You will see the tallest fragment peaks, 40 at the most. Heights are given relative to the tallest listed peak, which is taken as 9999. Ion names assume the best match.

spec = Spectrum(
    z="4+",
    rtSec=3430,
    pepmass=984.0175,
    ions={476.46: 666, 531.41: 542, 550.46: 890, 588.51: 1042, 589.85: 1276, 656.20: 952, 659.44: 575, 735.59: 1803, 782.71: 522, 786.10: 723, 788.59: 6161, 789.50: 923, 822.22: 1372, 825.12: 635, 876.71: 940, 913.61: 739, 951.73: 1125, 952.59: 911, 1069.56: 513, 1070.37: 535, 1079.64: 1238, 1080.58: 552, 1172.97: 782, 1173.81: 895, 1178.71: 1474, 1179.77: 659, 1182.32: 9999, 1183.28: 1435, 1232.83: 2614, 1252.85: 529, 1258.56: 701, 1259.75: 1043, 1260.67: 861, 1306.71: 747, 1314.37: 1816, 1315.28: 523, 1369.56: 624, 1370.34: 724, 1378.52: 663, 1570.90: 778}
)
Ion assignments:
- y_16++, 1182.32
- y_4 or b_4, 788.59
- y_17++, 1232.83
- y_18++, 1314.37
- b_9++, 735.59
- b_7, 1178.71
- y_17+++, 822.22
- b_7++, 589.85
- b_6, 1079.64
- b_5, 951.73
- y_2, 588.51
- y_18+++, 876.71
- b_10, 1570.90
- b_8, 1306.71
- b_10++, 786.10
- b_5++, 476.46
- b_7 isotope, 1179.77
- y_9++, 825.12
- b_3, 659.44
- b_6 isotope, 1080.58
- b_2, 531.41
- y_14++, 1069.56
Proposed peptide: [+304.2071]-ILQEYQVQYTPQGDSDN[+0.9840]GK[+304.2071]ENQTVHK[+304.2071]
Estimated probability: 0.60
Neutral mass: 3932.041 Da

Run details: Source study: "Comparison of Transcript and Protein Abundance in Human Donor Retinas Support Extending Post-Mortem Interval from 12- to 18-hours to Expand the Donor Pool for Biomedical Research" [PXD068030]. Derived from Homo sapiens. Recorded for this sample: material: retina (macular punch inferior to fovea); mixed in multiplex: post-mortem interval 12 h and 18 h, 7 donors; fraction: high pH fraction 27% acetonitrile. The peptides come from proteins digested with trypsin. Instrument = Orbitrap Eclipse; fragmentation = CID. The fragment scans are low resolution (about ±0.5 m/z).